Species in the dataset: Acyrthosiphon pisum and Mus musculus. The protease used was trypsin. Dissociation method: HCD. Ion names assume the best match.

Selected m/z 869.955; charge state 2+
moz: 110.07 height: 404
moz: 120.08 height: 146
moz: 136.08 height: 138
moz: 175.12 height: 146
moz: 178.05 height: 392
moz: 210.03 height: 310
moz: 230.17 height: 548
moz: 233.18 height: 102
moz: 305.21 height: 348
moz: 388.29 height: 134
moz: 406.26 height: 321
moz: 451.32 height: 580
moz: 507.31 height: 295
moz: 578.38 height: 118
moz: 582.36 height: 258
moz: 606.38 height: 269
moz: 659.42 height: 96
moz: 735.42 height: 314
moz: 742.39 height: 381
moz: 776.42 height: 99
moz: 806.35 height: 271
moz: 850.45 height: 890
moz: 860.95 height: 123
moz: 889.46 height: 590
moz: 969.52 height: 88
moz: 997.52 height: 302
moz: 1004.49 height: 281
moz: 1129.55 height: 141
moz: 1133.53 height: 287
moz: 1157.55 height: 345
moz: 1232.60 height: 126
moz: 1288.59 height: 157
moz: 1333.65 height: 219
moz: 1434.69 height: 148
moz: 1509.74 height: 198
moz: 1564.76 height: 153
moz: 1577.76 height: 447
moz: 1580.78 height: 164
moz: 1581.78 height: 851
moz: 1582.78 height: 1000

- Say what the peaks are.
  y1 +K[TMTpro] 451.32
y2 +M 582.36
y3 +C[Carbamidomethyl] 742.39
y4 +F 889.46
y5 +D 1004.49
y6 +E 1133.53
y7 +V 1232.60
y8 +T 1333.65
b1 +[TMTpro]-T 406.26
b2 +T 507.31
b3 +V 606.38
b4 +E 735.42
b5 +D 850.45
b6 +F 997.52
b7 +C[Carbamidomethyl] 1157.55
b8 +M 1288.59
a3 578.38
a6 969.52
a7 1129.55
precursor-H2O²⁺ 860.95
F immonium 120.08
whole tag 305.21

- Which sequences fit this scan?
  [TMTpro]-TTVEDFC[Carbamidomethyl]MK[TMTpro] (confidence 99%)

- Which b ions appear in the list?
  b1, b2, b3, b4, b5, b6, b7 and b8.

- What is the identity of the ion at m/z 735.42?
  The peak at m/z 735.42 is assigned to b4, which represents the first 4 residues (TTVE), charge 1+.

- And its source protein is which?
  Developmentally-regulated GTP-binding protein 1 (Drg1, P32233, Mus musculus), residues 316 to 324.

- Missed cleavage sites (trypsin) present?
  No missed cleavages.